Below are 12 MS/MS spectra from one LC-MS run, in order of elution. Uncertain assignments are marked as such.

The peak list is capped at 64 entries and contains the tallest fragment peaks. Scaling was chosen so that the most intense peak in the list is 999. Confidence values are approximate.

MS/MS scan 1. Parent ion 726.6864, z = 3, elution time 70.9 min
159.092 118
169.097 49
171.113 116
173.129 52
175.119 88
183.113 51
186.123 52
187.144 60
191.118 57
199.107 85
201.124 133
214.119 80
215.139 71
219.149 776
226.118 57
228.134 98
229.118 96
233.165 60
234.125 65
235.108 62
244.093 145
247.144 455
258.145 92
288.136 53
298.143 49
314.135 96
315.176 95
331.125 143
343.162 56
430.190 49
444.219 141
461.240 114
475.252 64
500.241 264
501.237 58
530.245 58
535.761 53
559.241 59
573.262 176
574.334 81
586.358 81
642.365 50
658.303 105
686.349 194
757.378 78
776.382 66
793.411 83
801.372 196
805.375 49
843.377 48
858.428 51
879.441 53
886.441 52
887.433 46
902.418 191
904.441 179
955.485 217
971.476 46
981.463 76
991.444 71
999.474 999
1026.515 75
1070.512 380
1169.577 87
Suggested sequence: no confident match
Observed mass: 2177.037 Da

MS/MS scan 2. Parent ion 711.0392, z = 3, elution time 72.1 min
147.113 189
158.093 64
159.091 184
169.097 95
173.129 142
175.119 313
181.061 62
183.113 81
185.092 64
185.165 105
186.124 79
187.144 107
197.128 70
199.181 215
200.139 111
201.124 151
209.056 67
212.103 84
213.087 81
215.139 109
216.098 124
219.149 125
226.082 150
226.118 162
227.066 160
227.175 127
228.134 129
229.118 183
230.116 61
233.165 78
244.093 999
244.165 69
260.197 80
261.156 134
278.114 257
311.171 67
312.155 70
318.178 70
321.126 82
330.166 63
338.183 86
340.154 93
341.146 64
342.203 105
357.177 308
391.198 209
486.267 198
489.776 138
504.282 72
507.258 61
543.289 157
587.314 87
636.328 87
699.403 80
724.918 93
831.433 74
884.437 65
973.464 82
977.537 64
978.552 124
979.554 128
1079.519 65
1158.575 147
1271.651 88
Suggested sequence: DQLIYNLLK(+57.02)EEQTPQNK
Probability correct: 75%
Observed mass: 2130.096 Da
What each peak is: 244.093 = b2, 357.177 = b3, 391.198 = int(IYN), 486.267 = y4, 147.113 = y1, 227.066 = b2-NH3, 226.082 = b2-H2O, 1158.575 = y9, 261.156 = y2, 216.098 = a2, 340.154 = b3-NH3, 1271.651 = y10, 587.314 = y5, 636.328 = y10^2, 973.464 = y8, 831.433 = y13^2, 504.282 = int(LIYN)

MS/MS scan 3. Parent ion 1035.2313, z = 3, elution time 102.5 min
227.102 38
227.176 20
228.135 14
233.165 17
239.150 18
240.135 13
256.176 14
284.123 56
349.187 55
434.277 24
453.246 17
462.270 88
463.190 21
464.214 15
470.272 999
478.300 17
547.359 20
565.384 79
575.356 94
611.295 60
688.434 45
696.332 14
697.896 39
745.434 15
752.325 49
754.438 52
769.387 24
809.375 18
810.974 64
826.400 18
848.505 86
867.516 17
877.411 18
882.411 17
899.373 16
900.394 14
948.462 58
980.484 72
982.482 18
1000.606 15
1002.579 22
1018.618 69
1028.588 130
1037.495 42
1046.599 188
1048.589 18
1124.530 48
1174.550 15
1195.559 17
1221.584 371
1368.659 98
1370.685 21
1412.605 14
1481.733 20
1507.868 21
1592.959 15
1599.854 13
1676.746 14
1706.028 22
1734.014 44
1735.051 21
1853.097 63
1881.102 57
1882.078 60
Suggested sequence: VRPVLPGEPTPPPGLLLFPSGPGGPSDPPTR as its M+2 isotope
Probability correct: 90%
Modifications: none | Matched intensity: 82% | Bond coverage: 15 of 30 | Observed mass: 3102.672 Da (M+2 peak) | Order not fixed by the main ion series: V1-R2, P3-L5, P6-E8, P9-T10, P11-G14, P22-G23, P25-D27, P28-R31
What each peak is: 470.272 = y4, 1221.584 = y13, 1046.599 = b10, 1028.588 = b10-H2O, 1368.659 = y14, 575.356 = int(PPPGLL), 462.270 = int(PPPGL), 848.505 = b8, 565.384 = b5, 980.484 = y10, 810.974 = b16^2, 1853.097 = a18, 611.295 = y13^2, 1881.102 = b18, 284.123 = int(PGE), 349.187 = int(PPPG), 754.438 = b15^2, 1124.530 = y12, 1734.014 = b17, 1037.495 = y11, 697.896 = b14^2, 227.102 = int(EP), 769.387 = y7, 1706.028 = a17, 1507.868 = b15, 1481.733 = y15, 227.176 = int(LL), 826.400 = y8, 239.150 = b2-NH3, 809.375 = y8-NH3, 478.300 = int(PPGLL), 453.246 = y4-NH3, 867.516 = b17^2, 745.434 = b15-H2O^2, 256.176 = b2

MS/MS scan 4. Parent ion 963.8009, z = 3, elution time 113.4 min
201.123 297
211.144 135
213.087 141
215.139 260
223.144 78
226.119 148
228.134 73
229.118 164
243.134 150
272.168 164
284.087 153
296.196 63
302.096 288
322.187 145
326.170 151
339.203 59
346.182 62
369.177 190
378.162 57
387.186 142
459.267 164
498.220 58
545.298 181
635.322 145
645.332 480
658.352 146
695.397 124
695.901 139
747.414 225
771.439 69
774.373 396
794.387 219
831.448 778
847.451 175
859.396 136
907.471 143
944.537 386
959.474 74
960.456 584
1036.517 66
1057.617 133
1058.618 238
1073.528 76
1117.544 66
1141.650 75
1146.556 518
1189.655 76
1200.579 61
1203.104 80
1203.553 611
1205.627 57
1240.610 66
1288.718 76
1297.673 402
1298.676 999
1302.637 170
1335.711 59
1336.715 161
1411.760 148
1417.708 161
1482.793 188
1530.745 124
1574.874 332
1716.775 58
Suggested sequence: EGDIVTLINKDC(+57.02)IDVGWWEGELNGR as its M+1 isotope
Probability correct: 55%
Alternative assignments: EGDIVTLIN(+0.98)KDC(+57.02)IDVGWWEGELNGR - 30%
Observed mass: 2888.381 Da (M+1 peak)
What each peak is (first sequence): 1203.553 = y10, 960.456 = y8, 645.332 = y6, 774.373 = y7, 302.096 = b3, 1302.637 = y11, 459.267 = y4, 284.087 = b3-H2O, 1530.745 = y13, 346.182 = y3

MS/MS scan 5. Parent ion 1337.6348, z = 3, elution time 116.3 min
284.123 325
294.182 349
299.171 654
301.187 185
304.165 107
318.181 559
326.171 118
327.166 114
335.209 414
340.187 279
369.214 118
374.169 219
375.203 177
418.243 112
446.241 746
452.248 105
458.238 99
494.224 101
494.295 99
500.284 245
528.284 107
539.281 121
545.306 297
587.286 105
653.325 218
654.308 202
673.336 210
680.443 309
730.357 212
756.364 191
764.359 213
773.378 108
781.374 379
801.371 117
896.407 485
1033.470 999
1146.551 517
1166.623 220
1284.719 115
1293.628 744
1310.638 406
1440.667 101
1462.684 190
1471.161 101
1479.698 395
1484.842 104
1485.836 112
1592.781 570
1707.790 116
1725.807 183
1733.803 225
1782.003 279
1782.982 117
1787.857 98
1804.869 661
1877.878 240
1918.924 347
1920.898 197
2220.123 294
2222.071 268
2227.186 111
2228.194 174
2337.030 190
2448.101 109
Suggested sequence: FVAQVGPEIEQFSIEN(+0.98)STDNPDLWFLHDQNSSAFK
Probability correct: 70%
Alternative assignments: FVAQVGPEIEQFSIENSTDN(+0.98)PDLWFLHDQNSSAFK - 20%
Observed mass: 4009.883 Da
What each peak is (first sequence): 1033.470 = y9, 446.241 = b4, 1293.628 = y11, 1804.869 = y15, 299.171 = int(VAQ), 1592.781 = y13, 318.181 = b3, 1146.551 = y10, 896.407 = y8, 1479.698 = y12, 781.374 = y7, 294.182 = y2, 1918.924 = y16, 284.123 = int(GPE), 545.306 = b5, 340.187 = int(PEI), 1733.803 = y30^2, 653.325 = y6, 764.359 = y7-NH3, 2337.030 = y20, 1462.684 = y12-NH3, 539.281 = y5, 326.171 = int(PDL), 1707.790 = y14, 327.166 = y6^2, 418.243 = a4, 2448.101 = y21-H2O, 528.284 = b5-NH3, 452.248 = y4, 1471.161 = y25^2, 1787.857 = y15-NH3

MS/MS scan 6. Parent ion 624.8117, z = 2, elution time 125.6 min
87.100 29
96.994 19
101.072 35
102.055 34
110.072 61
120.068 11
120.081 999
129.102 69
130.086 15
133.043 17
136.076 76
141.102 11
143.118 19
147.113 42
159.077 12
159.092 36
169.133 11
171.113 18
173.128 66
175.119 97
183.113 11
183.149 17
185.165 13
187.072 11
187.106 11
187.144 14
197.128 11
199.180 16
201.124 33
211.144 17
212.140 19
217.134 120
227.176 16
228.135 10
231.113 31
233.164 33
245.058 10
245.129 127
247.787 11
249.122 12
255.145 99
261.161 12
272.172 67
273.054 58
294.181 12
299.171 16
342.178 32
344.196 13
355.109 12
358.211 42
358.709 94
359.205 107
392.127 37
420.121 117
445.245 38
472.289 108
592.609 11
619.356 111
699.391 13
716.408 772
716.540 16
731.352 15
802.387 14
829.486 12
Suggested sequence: C(+39.99)EFLPFLSPR
Probability correct: 75%
Observed mass: 1247.609 Da
What each peak is: 120.081 = immonium F, 716.408 = y6, 245.129 = int(PF), 217.134 = int(PF-CO), 420.121 = b3, 619.356 = y5, 472.289 = y4, 359.205 = y3, 255.145 = y2-NH3, 175.119 = y1, 358.709 = y6^2, 272.172 = y2, 173.128 = int(LS-CO), 273.054 = b2, 358.211 = int(FLP), 445.245 = int(PFLS), 392.127 = a3, 102.055 = immonium E, 233.164 = int(FL-CO), 201.124 = int(LS), 342.178 = y3-NH3, 211.144 = int(LP), 183.149 = int(LP-CO), 699.391 = y6-NH3, 829.486 = y7, 261.161 = int(FL), 183.113 = int(LS-H2O), 245.058 = a2

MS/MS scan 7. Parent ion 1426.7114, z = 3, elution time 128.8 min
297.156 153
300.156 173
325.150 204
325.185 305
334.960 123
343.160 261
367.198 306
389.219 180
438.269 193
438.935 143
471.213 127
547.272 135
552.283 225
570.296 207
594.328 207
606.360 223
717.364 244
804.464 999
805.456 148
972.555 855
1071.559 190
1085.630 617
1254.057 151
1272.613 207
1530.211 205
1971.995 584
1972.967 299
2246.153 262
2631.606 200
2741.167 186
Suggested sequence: EAAAVGAFLIYISSDYVFDGTNPPYREEDIPAPLNLYGK as its M+2 isotope
Probability correct: 55%
Alternative assignments: EAAAVGAFLIYISSDYVFDGTN(+0.98)PPYREEDIPAPLNLYGK as its M+1 isotope - 5%
Observed mass: 4277.112 Da (M+2 peak)
What each peak is (first sequence): 804.464 = y7, 972.555 = y9, 1085.630 = y10, 1971.995 = y17, 367.198 = y3, 343.160 = b4, 717.364 = b8, 552.283 = b7-H2O, 606.360 = int(PAPLNL), 570.296 = b7, 594.328 = y5, 1530.211 = b28-NH3^2, 325.150 = b4-H2O, 389.219 = int(GAFL)

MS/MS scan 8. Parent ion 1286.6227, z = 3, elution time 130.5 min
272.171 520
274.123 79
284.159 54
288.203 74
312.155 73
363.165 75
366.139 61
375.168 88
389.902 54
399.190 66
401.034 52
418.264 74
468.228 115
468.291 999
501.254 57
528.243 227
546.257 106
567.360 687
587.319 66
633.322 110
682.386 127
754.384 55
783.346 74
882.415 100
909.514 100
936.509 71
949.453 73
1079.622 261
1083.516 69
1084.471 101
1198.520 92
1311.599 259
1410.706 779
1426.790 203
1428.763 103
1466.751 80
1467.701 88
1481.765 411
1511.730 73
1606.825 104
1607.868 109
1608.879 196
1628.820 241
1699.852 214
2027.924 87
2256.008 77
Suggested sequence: LLC(+57.02)SGHDVSDGGLVTC(+57.02)LLEMAFAGNC(+57.02)GLQVDVPVPR as its M+1 isotope
Probability correct: 90%
Modifications: carbamidomethylation on C3, carbamidomethylation on C16 and carbamidomethylation on C26 | Matched intensity: 69% | Bond coverage: 17 of 35 | Observed mass: 3856.846 Da (M+1 peak) | Order not fixed by the main ion series: L1-D7, S9-D10, V14-T15, C16-L18, E19-M20, G24-C26, G27-L28, Q29-V30, P33-V34, P35-R36
What each peak is: 468.291 = y4, 1410.706 = y13, 567.360 = y5, 272.171 = y2, 1481.765 = y14, 1079.622 = y10, 1311.599 = b13, 1628.820 = y15, 1699.852 = y16, 682.386 = y6, 1084.471 = b10, 882.415 = b8, 909.514 = y8, 1198.520 = b12, 375.168 = int(TC(+57.02)L), 274.123 = int(LC(+57.02)), 783.346 = b7, 312.155 = int(DVP), 1511.730 = b15, 949.453 = b18^2

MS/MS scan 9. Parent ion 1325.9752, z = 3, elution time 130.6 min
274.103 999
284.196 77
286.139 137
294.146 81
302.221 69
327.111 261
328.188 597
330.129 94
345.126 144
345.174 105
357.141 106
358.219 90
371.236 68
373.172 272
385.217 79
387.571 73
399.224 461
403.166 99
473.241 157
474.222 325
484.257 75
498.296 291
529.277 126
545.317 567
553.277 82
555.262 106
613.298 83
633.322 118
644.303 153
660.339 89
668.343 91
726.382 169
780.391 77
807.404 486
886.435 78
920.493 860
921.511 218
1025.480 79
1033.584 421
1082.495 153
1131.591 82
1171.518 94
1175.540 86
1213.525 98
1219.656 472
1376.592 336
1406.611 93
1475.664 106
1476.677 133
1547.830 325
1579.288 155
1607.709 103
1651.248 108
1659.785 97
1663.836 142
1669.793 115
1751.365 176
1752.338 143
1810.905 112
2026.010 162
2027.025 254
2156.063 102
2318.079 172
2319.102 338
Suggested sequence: SGEVTPSC(+57.02)PLLC(+57.02)ELLYESEFDSQLWIIFDQNKR as its M+2 isotope
Probability correct: 80%
Alternative assignments: SGEVTPSC(+57.02)PLLC(+57.02)ELLYESEFDSQ(+0.98)LWIIFDQNKR as its M+1 isotope - 10%
Observed mass: 3974.904 Da (M+2 peak)
What each peak is (first sequence): 274.103 = b3, 920.493 = y7, 545.317 = y4, 807.404 = y6, 1219.656 = y9, 1033.584 = y8, 2319.102 = y18 isotope, 1547.830 = y12, 474.222 = b5, 373.172 = b4, 2027.025 = y16 isotope, 2318.079 = y18, 726.382 = int(PLLC(+57.02)EL), 2026.010 = y16, 286.139 = int(GEV), 555.262 = int(PSC(+57.02)PL), 345.174 = a4, 403.166 = int(LC(+57.02)E), 668.343 = int(PSC(+57.02)PLL), 660.339 = y5, 613.298 = int(PLLC(+57.02)E), 484.257 = int(C(+57.02)PLL)

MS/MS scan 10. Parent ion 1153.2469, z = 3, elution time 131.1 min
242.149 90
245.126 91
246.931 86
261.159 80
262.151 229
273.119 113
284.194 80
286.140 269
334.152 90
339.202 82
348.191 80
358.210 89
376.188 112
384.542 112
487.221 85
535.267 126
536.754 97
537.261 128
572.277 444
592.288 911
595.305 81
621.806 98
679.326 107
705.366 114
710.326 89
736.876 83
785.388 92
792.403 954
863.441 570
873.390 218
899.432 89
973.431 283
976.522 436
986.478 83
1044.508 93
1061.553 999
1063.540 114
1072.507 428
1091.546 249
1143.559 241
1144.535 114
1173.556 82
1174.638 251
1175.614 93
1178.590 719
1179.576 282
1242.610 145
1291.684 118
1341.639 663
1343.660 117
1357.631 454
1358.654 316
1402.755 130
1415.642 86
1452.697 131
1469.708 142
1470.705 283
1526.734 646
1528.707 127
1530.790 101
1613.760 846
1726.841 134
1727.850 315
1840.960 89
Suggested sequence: LALDC(+57.02)SGQQVAVDLFLLSGQYSDLASLGC(+57.02)ISR as its M+1 isotope
Probability correct: 99%
Modifications: carbamidomethylation on C5 and carbamidomethylation on C29 | Matched intensity: 65% | Bond coverage: 20 of 31 | Observed mass: 3456.719 Da (M+1 peak) | Order not fixed by the main ion series: L1-Q9, F15-L16, C29-I30, S31-R32
What each peak is: 792.403 = y7, 592.288 = y5, 1613.760 = y15, 1178.590 = y11, 1341.639 = y12, 1526.734 = y14, 863.441 = y8, 1357.631 = b13, 976.522 = y9, 1072.507 = b10, 1727.850 = y16 isotope, 973.431 = b9, 1470.705 = b14, 286.140 = int(AVD), 1091.546 = y10, 1143.559 = b11, 262.151 = y2, 1242.610 = b12, 1469.708 = y13, 1726.841 = y16, 1452.697 = b14-H2O, 535.267 = y4, 705.366 = y6, 273.119 = int(SGQ), 376.188 = int(DLF), 1044.508 = a10, 245.126 = y2-NH3, 358.210 = y3-NH3, 261.159 = int(LF)

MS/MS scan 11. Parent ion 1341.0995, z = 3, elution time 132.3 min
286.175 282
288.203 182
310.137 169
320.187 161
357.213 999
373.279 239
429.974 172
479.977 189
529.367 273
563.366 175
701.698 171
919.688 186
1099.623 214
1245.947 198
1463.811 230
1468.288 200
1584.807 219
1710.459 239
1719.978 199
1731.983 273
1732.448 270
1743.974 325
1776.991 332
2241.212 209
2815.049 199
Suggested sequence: SVVALSPPDLLPVLYLSLNHLGPPQQGLELGVGDGVLLK as its M+3 isotope
Probability correct: 60%
Observed mass: 4020.277 Da (M+3 peak)
What each peak is: 357.213 = b4, 1776.991 = y18, 286.175 = b3, 529.367 = y5, 373.279 = y3, 1463.811 = y28^2, 1099.623 = y11, 1719.978 = y17, 310.137 = int(PPD)

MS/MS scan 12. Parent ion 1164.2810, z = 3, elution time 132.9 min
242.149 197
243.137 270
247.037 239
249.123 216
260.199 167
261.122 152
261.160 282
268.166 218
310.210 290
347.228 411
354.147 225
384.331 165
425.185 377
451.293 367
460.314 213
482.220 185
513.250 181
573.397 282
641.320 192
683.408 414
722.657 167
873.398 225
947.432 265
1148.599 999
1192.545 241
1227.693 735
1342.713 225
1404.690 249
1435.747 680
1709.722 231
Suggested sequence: FIESLC(+57.02)PVIPILQGYADTEDPLGNC(+57.02)ILLLSK as its M+2 isotope
Probability correct: 60%
Observed mass: 3489.821 Da (M+2 peak)
What each peak is: 1227.693 = y11, 347.228 = y3, 310.210 = int(PVI), 573.397 = y5, 261.160 = b2, 268.166 = int(PLG), 460.314 = y4

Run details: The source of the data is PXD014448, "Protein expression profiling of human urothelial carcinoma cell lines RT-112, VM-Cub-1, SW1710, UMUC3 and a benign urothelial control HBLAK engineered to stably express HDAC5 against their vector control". The sample comes from Homo sapiens. Experimental condition: strain: UM-UC-3; material: cultured cells; genotype: empty vector control; health: urothelial carcinoma; medium: DMEM GlutaMAX with 10% fetal calf serum. Proteolysis was carried out with trypsin. Recorded with HCD fragmentation (instrument: Q Exactive).